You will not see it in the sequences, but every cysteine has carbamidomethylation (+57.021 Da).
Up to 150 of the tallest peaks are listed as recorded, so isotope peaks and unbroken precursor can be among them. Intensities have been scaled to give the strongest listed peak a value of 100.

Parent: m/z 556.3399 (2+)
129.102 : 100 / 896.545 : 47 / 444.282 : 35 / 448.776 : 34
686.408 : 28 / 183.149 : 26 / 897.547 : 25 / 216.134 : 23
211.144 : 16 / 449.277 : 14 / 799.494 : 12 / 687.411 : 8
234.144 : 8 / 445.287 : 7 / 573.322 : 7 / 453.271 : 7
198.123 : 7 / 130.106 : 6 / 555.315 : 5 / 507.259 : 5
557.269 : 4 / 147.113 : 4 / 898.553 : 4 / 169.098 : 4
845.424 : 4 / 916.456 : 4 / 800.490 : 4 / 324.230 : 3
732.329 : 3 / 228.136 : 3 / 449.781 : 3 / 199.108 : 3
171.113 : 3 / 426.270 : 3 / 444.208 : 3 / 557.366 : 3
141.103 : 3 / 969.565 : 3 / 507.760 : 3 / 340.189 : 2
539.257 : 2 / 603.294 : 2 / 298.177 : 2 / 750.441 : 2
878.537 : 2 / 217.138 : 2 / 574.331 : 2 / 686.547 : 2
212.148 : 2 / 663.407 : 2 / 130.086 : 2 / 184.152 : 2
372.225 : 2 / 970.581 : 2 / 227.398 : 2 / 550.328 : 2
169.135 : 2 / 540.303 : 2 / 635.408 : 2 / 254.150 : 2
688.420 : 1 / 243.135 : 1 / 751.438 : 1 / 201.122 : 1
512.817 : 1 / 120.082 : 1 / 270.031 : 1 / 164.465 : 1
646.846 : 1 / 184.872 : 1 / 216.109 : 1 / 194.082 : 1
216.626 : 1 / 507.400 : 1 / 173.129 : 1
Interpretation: SKPIIEPLSK
Posterior probability: 99%
Modified residues: none
Source protein: Ubiquinone/menaquinone biosynthesis C-methyltransferase UbiE (ubiE, P0A888)
Location: 172-181
Observed mass: 1110.665 Da
Peptide ends: one end was not made by the enzyme
Assigned peaks: 129.102 -> y1-H2O, 130.086 -> y1-NH3, 130.106 -> y1-H2O+i, 147.113 -> y1, 173.129 -> internal LS-CO, 183.149 -> internal PI-CO, 184.152 -> internal PI-CO+i, 198.123 -> b2-H2O, 199.108 -> b2-NH3, 201.122 -> internal LS, 211.144 -> internal PI, 212.148 -> internal PI+i, 216.134 -> b2, 217.138 -> b2+i, 234.144 -> y2, 243.135 -> internal IE, 298.177 -> internal PLS, 324.230 -> internal PII, 340.189 -> internal IEP, 426.270 -> b4, 444.282 -> y4, 445.287 -> y4+i, 448.776 -> y8(2+), 449.277 -> y8(2+)+i, 449.781 -> y8(2+)+2i, 453.271 -> internal PIIE, 573.322 -> y5, 574.331 -> y5+i, 663.407 -> internal PIIEPL, 686.408 -> y6, 687.411 -> y6+i, 688.420 -> y6+2i, 799.494 -> y7, 800.490 -> y7+i, 878.537 -> b8, 896.545 -> y8, 897.547 -> y8+i, 898.553 -> y8+2i

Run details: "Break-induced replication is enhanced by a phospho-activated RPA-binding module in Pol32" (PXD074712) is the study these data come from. The study's record names Escherichia coli and Saccharomyces cerevisiae. Proteolysis was carried out with trypsin. Mass spectrometer: Orbitrap Exploris 480. Fragmentation method: HCD.